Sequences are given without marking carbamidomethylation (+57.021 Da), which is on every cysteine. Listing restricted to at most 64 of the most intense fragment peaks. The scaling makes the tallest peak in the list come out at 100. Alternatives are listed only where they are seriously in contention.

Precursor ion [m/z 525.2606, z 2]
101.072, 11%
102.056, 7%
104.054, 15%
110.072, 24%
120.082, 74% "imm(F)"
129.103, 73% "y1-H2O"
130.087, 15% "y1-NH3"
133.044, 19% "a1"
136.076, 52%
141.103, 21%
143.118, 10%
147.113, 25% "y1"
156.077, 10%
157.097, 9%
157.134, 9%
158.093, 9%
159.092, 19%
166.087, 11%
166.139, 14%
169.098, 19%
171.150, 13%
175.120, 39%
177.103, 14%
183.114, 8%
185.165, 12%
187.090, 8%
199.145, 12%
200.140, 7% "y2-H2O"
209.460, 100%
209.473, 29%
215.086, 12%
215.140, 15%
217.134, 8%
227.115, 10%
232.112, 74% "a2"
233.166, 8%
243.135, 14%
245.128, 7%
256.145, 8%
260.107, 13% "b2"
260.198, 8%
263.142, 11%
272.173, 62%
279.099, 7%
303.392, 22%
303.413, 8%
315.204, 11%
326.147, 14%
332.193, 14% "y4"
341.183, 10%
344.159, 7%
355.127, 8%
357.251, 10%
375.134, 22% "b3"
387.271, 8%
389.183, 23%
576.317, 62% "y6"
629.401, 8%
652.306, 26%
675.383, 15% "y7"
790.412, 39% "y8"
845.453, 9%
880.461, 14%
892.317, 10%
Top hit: CVDVPFGGAK
Confidence: 99%
Modifications: only the fixed ones
Formula: C46H72N12O14S
Calculated mass: 1048.5012 Da
Precursor mass error: +5.2 ppm
Share of listed intensity explained: 35%
Cleavages seen: 5 of 9
Protein match: Glutamate dehydrogenase, mitochondrial (Gdh, P54385)
Protein positions: 165-174
Protein's organism: Drosophila melanogaster
Neutral mass: 1048.507 Da
Specificity: one end was not made by the enzyme
Order not shown by the fragments: C1-V2, P5-F6, G7-A9

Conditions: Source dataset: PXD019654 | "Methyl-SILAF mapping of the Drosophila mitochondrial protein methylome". This sample is of Drosophila melanogaster origin. Proteolysis: trypsin. MS/MS fragmentation: HCD.